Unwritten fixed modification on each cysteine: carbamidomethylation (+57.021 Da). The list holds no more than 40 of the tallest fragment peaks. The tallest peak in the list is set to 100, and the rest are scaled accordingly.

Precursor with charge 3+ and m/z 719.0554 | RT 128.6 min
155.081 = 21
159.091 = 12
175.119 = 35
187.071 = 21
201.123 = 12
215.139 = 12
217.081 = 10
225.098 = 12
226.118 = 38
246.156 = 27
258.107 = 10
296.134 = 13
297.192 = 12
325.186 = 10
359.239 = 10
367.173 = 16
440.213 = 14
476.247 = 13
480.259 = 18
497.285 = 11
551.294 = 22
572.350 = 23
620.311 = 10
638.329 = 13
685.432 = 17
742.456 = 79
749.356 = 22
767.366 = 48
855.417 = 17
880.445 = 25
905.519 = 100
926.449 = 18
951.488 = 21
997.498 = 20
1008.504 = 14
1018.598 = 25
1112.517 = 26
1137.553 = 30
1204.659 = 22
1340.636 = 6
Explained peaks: 175.119: y1 | 246.156: y2 | 359.239: y3 | 572.350: y5 | 685.432: y6 | 742.456: y7 | 905.519: y8 | 1018.598: y9 | 1204.659: y11 | 225.098: b2 | 296.134: b3 | 367.173: b4 | 480.259: b5 | 551.294: b6 | 638.329: b7 | 767.366: b8 | 880.445: b9 | 951.488: b10 | 476.247: b10 2+ | 1008.504: b11 | 1137.553: b12 | 620.311: b7-H2O | 749.356: b8-H2O | 187.071: int. GE | 217.081: int. SE | 258.107: int. AGE
Match: SHAALASELAGEIYGLNVLAR - firm, 99%
Cleavages seen: 18 of 20
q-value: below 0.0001
Protein: prephenate dehydratase (SPO3539, Q5LMM4)
Species: Ruegeria pomeroyi
Stretches of unproven order: S1-H2, N17-V18

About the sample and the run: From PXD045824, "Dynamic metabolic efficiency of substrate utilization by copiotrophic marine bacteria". The study's record names Alteromonas macleodii and Ruegeria pomeroyi DSS-3. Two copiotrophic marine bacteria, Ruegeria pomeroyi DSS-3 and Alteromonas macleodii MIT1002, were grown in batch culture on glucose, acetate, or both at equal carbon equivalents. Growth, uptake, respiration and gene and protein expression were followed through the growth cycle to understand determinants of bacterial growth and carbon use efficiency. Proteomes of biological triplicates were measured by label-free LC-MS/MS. Sample conditions: strain: DSS-3; material: cells; medium: acetate. Enzymatic digestion was performed using trypsin. Mass spectrometer used: Orbitrap Fusion.